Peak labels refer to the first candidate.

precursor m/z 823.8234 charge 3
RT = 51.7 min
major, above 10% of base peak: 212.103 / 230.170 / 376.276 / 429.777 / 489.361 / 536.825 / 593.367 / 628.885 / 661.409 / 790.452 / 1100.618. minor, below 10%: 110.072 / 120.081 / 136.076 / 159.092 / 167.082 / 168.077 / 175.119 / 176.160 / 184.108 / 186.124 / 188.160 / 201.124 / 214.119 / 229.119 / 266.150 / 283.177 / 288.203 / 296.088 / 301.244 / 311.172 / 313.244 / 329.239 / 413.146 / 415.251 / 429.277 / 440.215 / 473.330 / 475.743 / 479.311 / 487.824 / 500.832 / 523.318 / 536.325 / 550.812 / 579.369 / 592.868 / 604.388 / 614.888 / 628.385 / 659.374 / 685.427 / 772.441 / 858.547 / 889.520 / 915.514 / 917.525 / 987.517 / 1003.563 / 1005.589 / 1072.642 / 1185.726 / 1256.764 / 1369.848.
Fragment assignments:
ion	m/z
internal-PN-CO	184.108
internal-NV-CO	186.124
internal-DL-CO	201.124
internal-PN	212.103
internal-NV	214.119
internal-DL	229.119
whole tag	230.170
a1	301.244
internal-PNV	311.172
b1	329.239
y1	376.276
b4 2+	429.777
internal-PNVE	440.215
b5 2+	479.311
y2	489.361
b6 2+	536.825
y8 2+	550.812
b7 2+	593.367
y3	604.388
b8 2+	628.885
y4	661.409
b9 2+	685.427
y5-H2O	772.441
y5	790.452
b4	858.547
y6	889.520
y7	1003.563
b6	1072.642
y8	1100.618
b7	1185.726
b8	1256.764
b9	1369.848
Leading candidate: [TMT6plex]-VK[TMT6plex]GDVDLALPNVEGDLK[TMT6plex]
P(correct): 99%
Chemical formula: C102[13C]12H192N23[15N]3O33
Mass error: +1.0 ppm
Source protein: AHNAK nucleoprotein (Ahnak, E9Q616)
Protein positions: 4251-4267
Species: Mus musculus
Observed mass: 2468.448 Da
Order not fixed by the main ion series: K2-D4

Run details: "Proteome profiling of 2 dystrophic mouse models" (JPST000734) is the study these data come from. The sample is from Mus musculus. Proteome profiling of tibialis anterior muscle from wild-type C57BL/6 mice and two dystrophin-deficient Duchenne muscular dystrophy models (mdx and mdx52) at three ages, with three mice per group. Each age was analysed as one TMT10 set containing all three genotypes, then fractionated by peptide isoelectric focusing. Sample conditions: strain: C57BL/6 background; material: tibialis anterior muscle; health: mixed: healthy and Duchenne muscular dystrophy models; multiplexed genotypes: wild type, mdx, mdx52 (3 mice each); fraction: IEF fraction 33. Protein digestion was performed with trypsin. Recorded with HCD fragmentation (instrument: Q Exactive).